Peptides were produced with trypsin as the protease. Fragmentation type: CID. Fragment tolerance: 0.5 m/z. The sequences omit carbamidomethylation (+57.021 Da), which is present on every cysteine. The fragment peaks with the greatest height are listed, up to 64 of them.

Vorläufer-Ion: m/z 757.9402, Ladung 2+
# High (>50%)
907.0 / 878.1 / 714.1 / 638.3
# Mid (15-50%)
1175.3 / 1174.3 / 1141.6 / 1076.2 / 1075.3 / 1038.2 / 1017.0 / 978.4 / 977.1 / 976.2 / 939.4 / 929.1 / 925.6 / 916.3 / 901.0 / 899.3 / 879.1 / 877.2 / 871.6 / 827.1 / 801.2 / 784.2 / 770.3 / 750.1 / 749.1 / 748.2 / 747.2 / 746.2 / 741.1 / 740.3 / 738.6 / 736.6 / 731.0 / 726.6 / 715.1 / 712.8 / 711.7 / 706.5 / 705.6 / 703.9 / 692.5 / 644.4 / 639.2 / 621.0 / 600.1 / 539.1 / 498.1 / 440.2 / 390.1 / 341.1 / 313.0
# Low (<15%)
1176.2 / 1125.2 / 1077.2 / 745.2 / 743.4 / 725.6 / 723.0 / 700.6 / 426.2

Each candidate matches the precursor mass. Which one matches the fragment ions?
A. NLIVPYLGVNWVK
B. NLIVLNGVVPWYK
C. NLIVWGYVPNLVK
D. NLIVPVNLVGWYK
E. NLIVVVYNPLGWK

Result: E, NLIVVVYNPLGWK.

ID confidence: firm
Explained peaks: 313.0 is a3, 341.1 is b3, 390.1 is y3, 440.2 is b4, 539.1 is b5, 600.1 is y5, 638.3 is b6, 639.2 is b6+i, 644.4 is y11^2, 714.1 is y6, 715.1 is y6+i, 749.1 is prec-H2O^2, 784.2 is b7-NH3, 801.2 is b7, 877.2 is y7, 976.2 is y8, 977.1 is y8+i, 1075.3 is y9, 1125.2 is b10, 1174.3 is y10